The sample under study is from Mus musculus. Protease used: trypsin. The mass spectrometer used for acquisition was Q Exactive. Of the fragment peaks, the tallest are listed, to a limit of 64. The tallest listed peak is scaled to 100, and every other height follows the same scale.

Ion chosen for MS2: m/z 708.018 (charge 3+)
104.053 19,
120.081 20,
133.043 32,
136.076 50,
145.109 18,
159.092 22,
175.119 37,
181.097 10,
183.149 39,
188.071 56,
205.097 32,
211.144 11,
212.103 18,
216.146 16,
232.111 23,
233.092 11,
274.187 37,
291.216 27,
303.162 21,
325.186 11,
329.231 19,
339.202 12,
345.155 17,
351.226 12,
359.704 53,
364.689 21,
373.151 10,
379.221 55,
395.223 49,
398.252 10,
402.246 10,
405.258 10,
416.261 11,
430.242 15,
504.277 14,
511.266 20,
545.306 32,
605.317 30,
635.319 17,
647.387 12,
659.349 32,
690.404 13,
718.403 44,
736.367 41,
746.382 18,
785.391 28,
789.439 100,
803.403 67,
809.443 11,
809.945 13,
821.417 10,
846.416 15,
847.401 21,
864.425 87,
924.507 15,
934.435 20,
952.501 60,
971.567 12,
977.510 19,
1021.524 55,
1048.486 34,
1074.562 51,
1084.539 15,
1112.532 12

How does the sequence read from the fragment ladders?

The 3+ precursor ion, m/z 708.018, has neutral mass 2121.032 Da.

For the y series, read from the C-terminus and start from water plus a proton (19.018):
y1 175.119: +156.101 = R
y2 274.187: +99.068 = V
y4 504.277: +230.090 = possibly E + T, or M + V (order not shown)
y5 635.319: +131.042 = M
y6 736.367: +101.048 = T
y7 864.425: +128.058 = Q
y8 977.510: +113.085 = L/I
y9 1074.562: +97.052 = P
Between the last y ion and the whole peptide (MH+): 1047.48 = an unassigned stretch

b series, N-terminal residue first, counted from a proton (1.007):
b1 216.146: +215.139 = A with the terminal +144.10
b2 329.231: +113.085 = L/I
b3 416.261: +87.030 = S
b4 545.306: +129.045 = E
b5 659.349: +114.043 = N
b6 746.382: +87.033 = S
b7 803.403: +57.021 = G
b8 934.435: +131.032 = M
b9 1048.486: +114.051 = N

Putting the steps together: (itraq4)-ALSENSGMNPLQTM(230.090 Da)VR. This is not a full sequence. L is written for L/I.

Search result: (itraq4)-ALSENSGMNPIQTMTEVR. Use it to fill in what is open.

230.090 = TE (calculated 230.090)
The whole peptide comes to 2121.032 Da, against 2121.032 measured.

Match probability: 0.99
Fragment matches: 864.425 y7, 803.403 b7, 1074.562 y9, 736.367 y6, 175.119 y1, 274.187 y2, 1048.486 b9, 545.306 b4, 659.349 b5, 785.391 b7-H2O, 847.401 y7-NH3, 934.435 b8, 977.510 y8, 104.053 immonium M, 329.231 b2, 145.109 tag ion, 746.382 b6, 635.319 y5, 216.146 b1, 846.416 y7-H2O, 504.277 y4, 339.202 int(PIQ), 416.261 b3, 325.186 int(NPI), 398.252 b3-H2O